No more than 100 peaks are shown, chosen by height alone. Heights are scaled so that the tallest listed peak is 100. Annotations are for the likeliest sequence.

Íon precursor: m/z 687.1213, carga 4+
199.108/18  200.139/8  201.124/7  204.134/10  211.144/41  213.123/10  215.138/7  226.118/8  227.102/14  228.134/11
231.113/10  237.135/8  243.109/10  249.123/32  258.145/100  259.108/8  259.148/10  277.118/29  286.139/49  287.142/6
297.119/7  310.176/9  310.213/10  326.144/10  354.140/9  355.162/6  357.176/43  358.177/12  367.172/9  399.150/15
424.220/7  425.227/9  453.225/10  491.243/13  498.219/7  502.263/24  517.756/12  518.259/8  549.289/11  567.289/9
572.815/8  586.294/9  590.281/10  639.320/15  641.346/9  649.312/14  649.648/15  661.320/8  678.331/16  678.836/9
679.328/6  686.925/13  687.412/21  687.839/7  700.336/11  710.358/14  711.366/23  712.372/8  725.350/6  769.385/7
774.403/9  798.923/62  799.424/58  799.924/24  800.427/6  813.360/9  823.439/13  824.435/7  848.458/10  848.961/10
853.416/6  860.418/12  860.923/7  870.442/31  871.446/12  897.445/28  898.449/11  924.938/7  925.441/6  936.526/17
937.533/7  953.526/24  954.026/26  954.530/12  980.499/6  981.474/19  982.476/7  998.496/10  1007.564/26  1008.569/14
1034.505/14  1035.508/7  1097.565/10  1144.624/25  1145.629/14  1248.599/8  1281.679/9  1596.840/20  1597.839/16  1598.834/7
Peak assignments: 502.26 = y4, 639.32 = y5, 710.36 = y6, 823.44 = y7, 936.53 = y8, 1007.56 = y9, 1144.62 = y10, 572.82 = y10++, 1281.68 = y11, 641.35 = y11++, 1596.84 = y14, 798.92 = y14++, 848.46 = y15++, 953.53 = y17++, 286.14 = b2, 357.18 = b3, 769.39 = b8, 258.15 = a2, 226.12 = internal GAP, 228.13 = internal LGG, 243.11 = internal GGQ, 310.21 = internal PLV, 453.23 = internal PAFH, 590.28 = internal PAFHH, 661.32 = internal PAFHHA, 259.15 = a2 M+1, 287.14 = b2 M+1, 358.18 = b3 M+1, 799.42 = y14++ M+1, 799.92 = y14++ M+2, 800.43 = y14++ M+3, 824.44 = y7 M+1, 848.96 = y15++ M+1, 937.53 = y8 M+1, 954.03 = y17++ M+1, 954.53 = y17++ M+2, 1008.57 = y9 M+1, 1145.63 = y10 M+1, 1597.84 = y14 M+1, 1598.83 = y14 M+2
Proposed peptides:
#1 [+57.0215]-DIALGGQGAPLVPAFHHALLAHPTER, probability 60%
#2 D[+57.0215]IALGGQGAPLVPAFHHALLAHPTER, probability 10%
Measured neutral mass: 2744.456 Da

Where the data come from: Sample origin: Escherichia coli. The enzyme used for digestion was trypsin. Which instrument and fragmentation? Q Exactive and HCD.